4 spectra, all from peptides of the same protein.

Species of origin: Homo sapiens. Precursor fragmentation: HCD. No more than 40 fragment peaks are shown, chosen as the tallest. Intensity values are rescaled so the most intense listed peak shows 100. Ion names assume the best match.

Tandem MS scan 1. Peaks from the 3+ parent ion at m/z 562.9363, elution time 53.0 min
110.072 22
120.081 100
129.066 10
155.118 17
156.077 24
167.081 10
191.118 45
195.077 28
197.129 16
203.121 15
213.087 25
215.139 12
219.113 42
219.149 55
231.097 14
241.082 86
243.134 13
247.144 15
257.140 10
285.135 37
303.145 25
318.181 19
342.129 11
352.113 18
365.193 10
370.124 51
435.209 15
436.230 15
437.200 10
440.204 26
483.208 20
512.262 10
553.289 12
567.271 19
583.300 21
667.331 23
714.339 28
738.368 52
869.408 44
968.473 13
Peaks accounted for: 156.08 y1, 303.15 y2, 440.20 y3, 553.29 y4, 667.33 y5, 738.37 y6, 869.41 y7, 435.21 y7^2, 968.47 y8, 285.14 y2-H2O, 241.08 b2-H2O, 370.12 b3-H2O, 483.21 b4-H2O, 231.10 a2, 191.12 AF-CO internal, 215.14 EL-CO internal, 219.11 AF internal, 219.15 FV-CO internal, 243.13 EL internal, 247.14 FV internal, 318.18 AFV internal, 365.19 NLH internal, 436.23 ANLH internal, 512.26 NLHF internal, 110.07 imm(H), 120.08 imm(F)
ID: EEELAFVMANLHFH
Assignment confidence: 99%

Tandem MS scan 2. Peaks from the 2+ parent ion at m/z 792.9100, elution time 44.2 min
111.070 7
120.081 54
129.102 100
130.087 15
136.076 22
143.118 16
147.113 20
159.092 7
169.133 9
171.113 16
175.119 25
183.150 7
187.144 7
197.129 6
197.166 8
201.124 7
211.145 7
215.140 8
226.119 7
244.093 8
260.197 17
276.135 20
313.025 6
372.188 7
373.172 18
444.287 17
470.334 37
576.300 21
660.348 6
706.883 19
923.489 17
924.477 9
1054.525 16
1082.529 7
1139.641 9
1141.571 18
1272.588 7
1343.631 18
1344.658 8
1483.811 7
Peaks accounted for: 147.11 y1, 576.30 y5, 923.49 y8, 1054.53 y9, 1141.57 y10, 1272.59 y11, 1343.63 y12, 129.10 y1-H2O, 130.09 y1-NH3, 372.19 y3-H2O, 373.17 y3-NH3, 120.08 imm(F)
ID: KIAMSMSFLSVQDK
Assignment confidence: 99%

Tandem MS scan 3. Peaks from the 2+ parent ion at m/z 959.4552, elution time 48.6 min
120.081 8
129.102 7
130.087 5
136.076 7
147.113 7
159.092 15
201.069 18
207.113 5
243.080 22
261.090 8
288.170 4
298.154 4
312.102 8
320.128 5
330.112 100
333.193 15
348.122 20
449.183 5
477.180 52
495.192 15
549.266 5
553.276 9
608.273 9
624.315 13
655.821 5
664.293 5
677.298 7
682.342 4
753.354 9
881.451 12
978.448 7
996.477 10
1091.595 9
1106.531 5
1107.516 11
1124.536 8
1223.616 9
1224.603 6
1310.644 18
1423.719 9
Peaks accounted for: 147.11 y1, 333.19 y2, 553.28 y4, 624.32 y5, 753.35 y6, 881.45 y7, 996.48 y8, 1124.54 y9, 1310.64 y11, 655.82 y11^2, 1423.72 y12, 261.09 b2, 348.12 b3, 495.19 b4, 608.27 b5, 129.10 y1-H2O, 130.09 y1-NH3, 1106.53 y9-H2O, 1107.52 y9-NH3, 243.08 b2-H2O, 330.11 b3-H2O, 477.18 b4-H2O, 677.30 b6-H2O, 320.13 a3, 120.08 imm(F), 136.08 imm(Y), 159.09 imm(W)
ID: (+42.01)-SMSFLSVQDKEAGYWK
Assignment confidence: 99%

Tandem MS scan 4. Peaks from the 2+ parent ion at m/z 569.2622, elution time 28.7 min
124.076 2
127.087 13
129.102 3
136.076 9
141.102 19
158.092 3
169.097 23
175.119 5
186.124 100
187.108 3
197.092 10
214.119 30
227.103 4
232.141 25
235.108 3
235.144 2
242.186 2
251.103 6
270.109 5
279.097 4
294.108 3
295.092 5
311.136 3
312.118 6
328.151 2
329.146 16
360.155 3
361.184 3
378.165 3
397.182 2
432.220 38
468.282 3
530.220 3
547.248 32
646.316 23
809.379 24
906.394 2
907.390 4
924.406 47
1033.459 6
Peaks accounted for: 175.12 y1, 232.14 y2, 361.18 y3, 432.22 y4, 547.25 y5, 646.32 y6, 809.38 y7, 924.41 y8, 214.12 b2, 329.15 b3, 158.09 y1-NH3, 530.22 y5-NH3, 197.09 b2-NH3, 311.14 b3-H2O, 312.12 b3-NH3, 186.12 a2, 251.10 DY-CO internal, 279.10 DY internal, 378.17 VDY internal, 136.08 imm(Y)
ID: NVDYVDAEGR
Assignment confidence: 99%

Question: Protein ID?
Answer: F-box only protein 15 (FBXO15, Q8NCQ5).

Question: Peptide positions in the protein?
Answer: KIAMSMSFLSVQDK (136-149), SMSFLSVQDKEAGYWK (140-155), EEELAFVMANLHFH (306-319), NVDYVDAEGR (465-474).

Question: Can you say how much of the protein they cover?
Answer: 44 of its 510 residues (9%).